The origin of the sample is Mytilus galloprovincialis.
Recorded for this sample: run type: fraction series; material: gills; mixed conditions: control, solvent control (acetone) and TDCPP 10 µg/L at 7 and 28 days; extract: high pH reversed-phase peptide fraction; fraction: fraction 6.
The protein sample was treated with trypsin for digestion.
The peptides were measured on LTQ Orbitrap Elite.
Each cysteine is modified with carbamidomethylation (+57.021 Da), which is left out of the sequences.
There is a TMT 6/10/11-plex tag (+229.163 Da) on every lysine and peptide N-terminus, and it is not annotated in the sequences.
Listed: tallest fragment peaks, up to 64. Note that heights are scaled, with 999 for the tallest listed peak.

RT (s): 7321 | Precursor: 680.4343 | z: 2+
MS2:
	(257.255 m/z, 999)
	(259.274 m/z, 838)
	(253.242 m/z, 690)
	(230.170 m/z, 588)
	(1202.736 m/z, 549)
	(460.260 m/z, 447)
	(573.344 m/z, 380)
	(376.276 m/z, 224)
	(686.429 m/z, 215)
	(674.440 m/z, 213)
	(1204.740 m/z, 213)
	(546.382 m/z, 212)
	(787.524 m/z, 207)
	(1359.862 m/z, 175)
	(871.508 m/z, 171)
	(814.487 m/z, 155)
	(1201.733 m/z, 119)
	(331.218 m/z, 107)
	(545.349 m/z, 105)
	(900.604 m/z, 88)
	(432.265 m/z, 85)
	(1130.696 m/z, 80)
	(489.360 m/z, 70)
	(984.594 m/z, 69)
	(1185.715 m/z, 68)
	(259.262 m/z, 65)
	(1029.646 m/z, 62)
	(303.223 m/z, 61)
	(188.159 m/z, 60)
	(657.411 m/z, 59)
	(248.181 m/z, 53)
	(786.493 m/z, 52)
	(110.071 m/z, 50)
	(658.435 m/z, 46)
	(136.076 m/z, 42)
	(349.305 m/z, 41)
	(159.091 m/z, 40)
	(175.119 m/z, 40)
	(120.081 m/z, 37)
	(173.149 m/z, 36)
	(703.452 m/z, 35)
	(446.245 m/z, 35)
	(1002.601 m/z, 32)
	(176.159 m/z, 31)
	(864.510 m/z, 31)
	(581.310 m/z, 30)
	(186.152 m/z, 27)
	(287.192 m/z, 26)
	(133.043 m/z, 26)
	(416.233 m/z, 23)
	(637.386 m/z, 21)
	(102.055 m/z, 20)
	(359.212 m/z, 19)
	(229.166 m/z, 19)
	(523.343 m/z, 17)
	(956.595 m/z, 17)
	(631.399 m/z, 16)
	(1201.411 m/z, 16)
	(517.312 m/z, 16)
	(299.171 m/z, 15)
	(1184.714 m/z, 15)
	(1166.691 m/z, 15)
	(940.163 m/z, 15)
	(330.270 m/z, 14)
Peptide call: TEIIQGLK [confident]
Modified residues: only the fixed ones
Monoisotopic mass: 1358.8539 Da
Precursor mass error: +0.1 ppm
Explained intensity: 46%
Protein: glutamine--fructose-6-phosphate transaminase (isomerizing) (MGAL_10B021185, A0A8B6EZL0)
Organism: Mytilus galloprovincialis
Residues the ladder does not order: none
Fragment annotation: {"intact tag": 230.170, "b2": 460.260, "b3": 573.344, "y1": 376.276, "b4": 686.429, "y4": 674.440, "y3": 546.382, "y5": 787.524, "prec": 1359.862, "b6": 871.508, "b5": 814.487, "b1": 331.218, "a3": 545.349, "y6": 900.604, "a2": 432.265, "y2": 489.360, "b7": 984.594, "y7": 1029.646, "a1": 303.223, "y4-NH3": 657.411, "a5": 786.493, "a4": 658.435, "Imm-E": 102.055, "a7": 956.595, "internal-IQG": 299.171}